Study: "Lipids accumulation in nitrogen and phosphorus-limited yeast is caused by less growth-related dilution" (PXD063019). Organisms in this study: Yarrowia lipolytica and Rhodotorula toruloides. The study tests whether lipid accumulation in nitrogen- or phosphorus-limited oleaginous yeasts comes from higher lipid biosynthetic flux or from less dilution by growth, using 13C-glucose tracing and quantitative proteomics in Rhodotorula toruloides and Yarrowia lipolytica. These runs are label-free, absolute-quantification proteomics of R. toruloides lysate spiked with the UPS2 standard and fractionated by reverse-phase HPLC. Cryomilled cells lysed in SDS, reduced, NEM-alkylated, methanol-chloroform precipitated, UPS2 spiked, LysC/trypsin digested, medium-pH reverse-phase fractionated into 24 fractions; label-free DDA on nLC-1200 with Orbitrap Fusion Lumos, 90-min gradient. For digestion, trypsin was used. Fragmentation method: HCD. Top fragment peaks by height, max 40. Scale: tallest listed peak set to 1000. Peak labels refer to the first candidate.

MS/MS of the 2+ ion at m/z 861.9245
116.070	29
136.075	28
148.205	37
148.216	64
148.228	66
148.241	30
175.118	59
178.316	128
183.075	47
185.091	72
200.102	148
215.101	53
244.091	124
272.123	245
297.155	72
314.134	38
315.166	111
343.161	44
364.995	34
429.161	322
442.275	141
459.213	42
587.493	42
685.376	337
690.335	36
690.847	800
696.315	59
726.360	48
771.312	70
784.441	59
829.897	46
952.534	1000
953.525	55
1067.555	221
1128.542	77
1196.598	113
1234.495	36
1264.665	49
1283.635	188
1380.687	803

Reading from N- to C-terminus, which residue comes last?
R, arginine.

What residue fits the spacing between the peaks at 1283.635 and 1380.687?
The separation is 97.052, consistent with proline (P) at residue mass 97.053.

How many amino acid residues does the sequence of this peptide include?
Peptide length = 17 residues.

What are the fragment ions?
  175.118 y1
  185.091 int(PS)
  215.101 b2
  244.091 int(DGA)
  272.123 b3
  314.134 int(PSE)
  315.166 a4
  343.161 b4
  429.161 int(PSED)
  442.275 y4
  685.376 y6
  690.847 y13^2
  726.360 y14^2
  771.312 b8
  784.441 y7
  952.534 y9
  1067.555 y10
  1196.598 y11
  1283.635 y12
  1380.687 y13

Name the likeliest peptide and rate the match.
VDGAPSEDPAVGWGPIR
Chance of being right: 99%